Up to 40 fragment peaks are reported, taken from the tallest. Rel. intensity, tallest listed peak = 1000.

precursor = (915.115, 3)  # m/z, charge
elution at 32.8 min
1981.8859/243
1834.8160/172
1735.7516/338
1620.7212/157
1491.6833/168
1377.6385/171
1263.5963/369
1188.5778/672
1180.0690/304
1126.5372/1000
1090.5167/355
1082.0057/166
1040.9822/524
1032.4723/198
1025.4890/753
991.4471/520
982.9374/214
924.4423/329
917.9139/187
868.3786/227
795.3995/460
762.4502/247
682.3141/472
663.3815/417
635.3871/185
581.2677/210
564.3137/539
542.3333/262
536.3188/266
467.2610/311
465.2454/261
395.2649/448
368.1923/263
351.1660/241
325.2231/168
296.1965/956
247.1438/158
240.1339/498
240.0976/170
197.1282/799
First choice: [Gln->pyro-Glu]-QQKPVVVFVDENNHTTEITNYER
Reliability: 99%
Modifications: cyclisation to pyroglutamate on the N-terminus
Chemical formula: C120H183N33O41
Organism: Roseburia intestinalis
Assignments:
1981.8859/243 y16
1834.8160/172 y15
1735.7516/338 y14
1620.7212/157 y13
1491.6833/168 y12
1377.6385/171 y11
1263.5963/369 y10
1188.5778/672 y20^2+
1180.0690/304 y20-17^2+
1126.5372/1000 y9
1090.5167/355 y18^2+
1082.0057/166 y18-17^2+
1040.9822/524 y17^2+
1032.4723/198 y17-17^2+
1025.4890/753 y8
991.4471/520 y16^2+
982.9374/214 y16-17^2+
924.4423/329 y7
917.9139/187 y15^2+
868.3786/227 y14^2+
795.3995/460 y6
762.4502/247 b7
682.3141/472 y5
663.3815/417 b6
635.3871/185 a6
581.2677/210 y4
564.3137/539 b5
542.3333/262 int. PVVVF
536.3188/266 a5
467.2610/311 ?
465.2454/261 b4
395.2649/448 int. PVVV
368.1923/263 b3
351.1660/241 b3-17
325.2231/168 int. KPV
296.1965/956 int. PVV
247.1438/158 int. VF
240.1339/498 ?
240.0976/170 b2
197.1282/799 int. PV

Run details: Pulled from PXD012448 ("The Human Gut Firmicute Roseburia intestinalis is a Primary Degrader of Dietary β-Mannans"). Organism(s): Roseburia intestinalis L1-82. Sample details: strain: L1-82; genome: PRJNA30005; medium: YCFA with 0.5% glucose; time: mid-exponential phase. The proteins underwent trypsin digestion. Setup: Q Exactive, HCD.